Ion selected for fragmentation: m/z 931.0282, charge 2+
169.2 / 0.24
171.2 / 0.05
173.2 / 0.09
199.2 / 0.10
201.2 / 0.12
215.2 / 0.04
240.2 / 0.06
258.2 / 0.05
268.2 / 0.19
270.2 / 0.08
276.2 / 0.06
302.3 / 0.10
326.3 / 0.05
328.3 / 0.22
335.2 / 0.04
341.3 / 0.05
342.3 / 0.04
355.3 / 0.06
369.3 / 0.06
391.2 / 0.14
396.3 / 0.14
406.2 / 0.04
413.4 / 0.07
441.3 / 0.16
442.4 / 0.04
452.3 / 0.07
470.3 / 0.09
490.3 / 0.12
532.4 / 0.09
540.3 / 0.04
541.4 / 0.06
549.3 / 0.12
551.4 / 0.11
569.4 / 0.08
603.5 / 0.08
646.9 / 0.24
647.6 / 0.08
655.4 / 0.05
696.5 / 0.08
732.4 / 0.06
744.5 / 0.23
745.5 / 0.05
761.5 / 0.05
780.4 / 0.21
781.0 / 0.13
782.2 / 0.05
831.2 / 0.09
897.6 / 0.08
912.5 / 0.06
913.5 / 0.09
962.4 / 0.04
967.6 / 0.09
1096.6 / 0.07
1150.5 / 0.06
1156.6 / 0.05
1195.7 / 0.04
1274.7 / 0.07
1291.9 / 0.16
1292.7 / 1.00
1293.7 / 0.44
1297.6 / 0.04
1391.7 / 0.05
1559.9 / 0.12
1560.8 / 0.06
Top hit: SLTPAVPVESK[+8.0142]PDK[+8.0142]PSGK[+8.0142] [almost certain]
Theoretical neutral mass: 1860.0419 Da; Precursor error: -0.0 ppm; Explained intensity: 55%; From protein: Calpastatin (CAST, P20810); Organism: Homo sapiens; Observed mass: 1860.042 Da
What each peak is:
a2: 173.2
b2: 201.2
b3: 302.3
y4: 396.3
b5-H2O: 452.3
b5: 470.3
y5: 532.4
a6: 541.4
b6-H2O: 551.4
b6: 569.4
y12++: 646.9
y6: 647.6
y13++: 696.5
y7: 744.5
y7 iso1: 745.5
y15++: 780.4
y16++: 831.2
y9: 967.6
y10: 1096.6
y11: 1195.7
y12-H2O: 1274.7
y12: 1292.7
y12 iso1: 1293.7
y13: 1391.7
y15: 1559.9
y15 iso1: 1560.8

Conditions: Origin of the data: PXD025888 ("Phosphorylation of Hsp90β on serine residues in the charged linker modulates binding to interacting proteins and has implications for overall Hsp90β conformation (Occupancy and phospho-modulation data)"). Species: Homo sapiens. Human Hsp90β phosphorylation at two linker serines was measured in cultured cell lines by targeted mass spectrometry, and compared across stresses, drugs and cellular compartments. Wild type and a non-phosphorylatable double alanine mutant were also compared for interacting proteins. Spectra were acquired on Orbitrap Fusion. The fragment scans are low resolution (about ±0.5 m/z).